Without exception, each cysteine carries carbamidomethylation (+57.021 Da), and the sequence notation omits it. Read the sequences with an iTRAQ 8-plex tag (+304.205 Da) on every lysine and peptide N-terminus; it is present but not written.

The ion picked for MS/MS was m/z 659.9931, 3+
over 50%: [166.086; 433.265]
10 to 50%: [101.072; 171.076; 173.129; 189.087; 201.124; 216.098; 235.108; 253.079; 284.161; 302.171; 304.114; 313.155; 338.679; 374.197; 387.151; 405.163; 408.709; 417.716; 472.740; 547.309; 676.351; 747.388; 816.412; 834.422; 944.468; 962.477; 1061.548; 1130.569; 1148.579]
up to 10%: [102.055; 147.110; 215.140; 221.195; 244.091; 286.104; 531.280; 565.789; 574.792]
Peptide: QNEASQVSITSTDFF 99%
PTMs: only the fixed ones
Formula: C79[13C]7H132N21[15N]O31
Theoretical neutral mass: 1976.9634 Da
Precursor error: -3.0 ppm
Observed mass: 1976.957 Da
Annotated peaks:
ion	m/z
immonium Q	101.072
immonium E	102.055
y_1	166.086
int(TS-H2O)	171.076
int(SI-CO)	173.129
int(TS)	189.087
int(SI)	201.124
int(IT)	215.140
int(SQ)	216.098
int(NE)	244.091
int(SIT-H2O)	284.161
int(STD-H2O)	286.104
int(SIT)	302.171
int(STD)	304.114
y_2	313.155
b_1	433.265
b_2	547.309
b_3	676.351
b_4	747.388
b_5-H2O	816.412
b_5	834.422
b_6-H2O	944.468
b_6	962.477
b_7	1061.548
b_8-H2O	1130.569
b_8	1148.579

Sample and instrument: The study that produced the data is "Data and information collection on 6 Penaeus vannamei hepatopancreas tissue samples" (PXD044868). Organism of origin: Penaeus vannamei. Cleavage enzyme: trypsin. Acquisition instrument: Q Exactive HF.